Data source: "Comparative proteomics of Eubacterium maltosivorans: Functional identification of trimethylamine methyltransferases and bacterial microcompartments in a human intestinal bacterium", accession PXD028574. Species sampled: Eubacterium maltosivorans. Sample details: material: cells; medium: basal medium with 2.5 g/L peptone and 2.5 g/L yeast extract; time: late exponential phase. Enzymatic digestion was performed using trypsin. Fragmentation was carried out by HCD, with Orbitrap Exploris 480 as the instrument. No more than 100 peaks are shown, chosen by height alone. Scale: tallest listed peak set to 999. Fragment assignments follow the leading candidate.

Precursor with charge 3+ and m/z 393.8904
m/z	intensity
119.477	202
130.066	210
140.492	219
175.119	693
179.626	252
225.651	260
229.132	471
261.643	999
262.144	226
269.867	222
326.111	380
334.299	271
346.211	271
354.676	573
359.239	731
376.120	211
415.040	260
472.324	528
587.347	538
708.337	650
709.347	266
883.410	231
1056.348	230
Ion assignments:
175.12 → y1
229.13 → y2-NH3
261.64 → b4++
262.14 → b4++ isotope
354.68 → b6++
359.24 → y3
472.32 → y4
587.35 → y5
708.34 → b6
709.35 → b6 isotope
Possible sequences:
#1 IRHDADLLAR	high
Calculated mass: 1178.6520 Da
Explained intensity: 64%
Bonds covered: 5 of 9
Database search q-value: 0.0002
Protein match: Putative gluconeogenesis factor (CPZ25_008425, A0A4P9C9F8)
Protein's organism: Eubacterium maltosivorans
Order not fixed by the main ion series: I1-D4, L8-A9